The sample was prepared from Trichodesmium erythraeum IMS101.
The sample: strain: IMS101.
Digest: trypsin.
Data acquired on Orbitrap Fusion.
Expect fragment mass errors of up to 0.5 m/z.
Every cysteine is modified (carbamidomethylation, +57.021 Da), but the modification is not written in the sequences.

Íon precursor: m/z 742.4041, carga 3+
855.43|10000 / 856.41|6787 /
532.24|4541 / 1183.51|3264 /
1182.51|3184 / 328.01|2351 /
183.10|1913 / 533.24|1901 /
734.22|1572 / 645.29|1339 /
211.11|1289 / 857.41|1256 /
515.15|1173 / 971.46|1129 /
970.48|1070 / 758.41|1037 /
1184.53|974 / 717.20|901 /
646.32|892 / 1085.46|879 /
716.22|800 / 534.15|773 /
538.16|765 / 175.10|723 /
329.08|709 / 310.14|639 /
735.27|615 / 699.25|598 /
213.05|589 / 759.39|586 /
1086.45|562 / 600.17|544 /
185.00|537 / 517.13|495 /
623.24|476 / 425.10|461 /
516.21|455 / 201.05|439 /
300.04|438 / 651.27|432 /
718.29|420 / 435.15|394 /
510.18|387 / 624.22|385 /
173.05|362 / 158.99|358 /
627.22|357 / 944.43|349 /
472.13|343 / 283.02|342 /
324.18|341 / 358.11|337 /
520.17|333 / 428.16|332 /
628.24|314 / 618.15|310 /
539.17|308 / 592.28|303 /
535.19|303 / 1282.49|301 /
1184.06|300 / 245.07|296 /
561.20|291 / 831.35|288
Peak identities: 175.10 y1 +R, 532.24 y4 +PFI, 645.29 y5 +I, 758.41 y6 +I, 855.43 y7 +P, 428.16 y7++, 970.48 y8 +D, 1085.46 y9 +D, 1182.51 y10 +P, 201.05 b2 +VT, 734.22 b7, 831.35 b8 +P, 944.43 b9 +I, 515.15 y4-NH3, 183.10 b2-H2O, 716.22 b7-H2O, 717.20 b7-NH3, 173.05 a2, 516.21 y4-NH3 13C, 533.24 y4 13C, 718.29 b7-NH3 13C, 735.27 b7 13C, 759.39 y6 13C, 856.41 y7 13C, 1086.45 y9 13C
Candidates, best first:
- VTFSNGQPIVPDDPIIPFIR (confidence 0.99)
Modifications: none | Formula: C104H161N25O29 | Theoretical neutral mass: 2224.1892 Da | Bond coverage: 12 of 19 | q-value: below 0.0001 | From protein: Isocitrate dehydrogenase [NADP] (Tery_0071, Q11A94) | Position in protein: 14-33 | Organism: Trichodesmium erythraeum | Precursor neutral mass: 2224.190 Da | Order taken from the database: V1-T2, F3-Q7, P17-I19